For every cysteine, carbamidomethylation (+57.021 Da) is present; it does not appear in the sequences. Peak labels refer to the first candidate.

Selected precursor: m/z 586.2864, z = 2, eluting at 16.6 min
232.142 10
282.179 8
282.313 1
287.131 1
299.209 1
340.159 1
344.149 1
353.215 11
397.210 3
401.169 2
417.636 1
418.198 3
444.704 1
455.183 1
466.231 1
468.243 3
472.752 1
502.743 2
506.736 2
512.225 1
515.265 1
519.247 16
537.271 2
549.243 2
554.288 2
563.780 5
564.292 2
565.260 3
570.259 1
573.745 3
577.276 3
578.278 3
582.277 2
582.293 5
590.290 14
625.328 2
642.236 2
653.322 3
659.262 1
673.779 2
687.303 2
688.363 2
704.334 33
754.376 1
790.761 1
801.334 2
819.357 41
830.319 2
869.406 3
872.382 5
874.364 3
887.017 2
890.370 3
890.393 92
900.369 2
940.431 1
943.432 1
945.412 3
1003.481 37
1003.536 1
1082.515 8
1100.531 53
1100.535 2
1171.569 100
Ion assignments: 232.14 y2, 282.18 b3, 287.13 y6-NH3^2, 353.22 b4, 397.21 internal PIAD, 418.20 y4, 468.24 b5, 519.25 y5, 554.29 a6, 565.26 b6-NH3, 577.28 prec-H2O^2, 582.29 b6, 590.29 y6, 625.33 a7, 653.32 b7, 687.30 y7-NH3, 704.33 y7, 754.38 b8, 801.33 y8-H2O, 819.36 y8, 872.38 y9-H2O, 890.39 y9, 940.43 b10, 1003.48 y10, 1082.52 y11-H2O, 1100.54 y11, 1171.57 prec
Proposed peptide: APIADNATADGR
Conf.: 99%
Modifications: none
Formula: C47H78N16O19
Mass error: -4.0 ppm
Bonds covered: 9 of 11
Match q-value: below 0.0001
Organism: Caulobacter vibrioides
Observed mass: 1170.558 Da
Stretches of unproven order: A9-D10, G11-R12

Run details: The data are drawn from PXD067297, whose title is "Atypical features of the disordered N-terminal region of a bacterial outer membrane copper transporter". The sample comes from Caulobacter vibrioides NA1000. Recorded for this sample: strain: NA1000; medium: PYE. Proteolytic enzyme: trypsin. Measured on timsTOF Pro.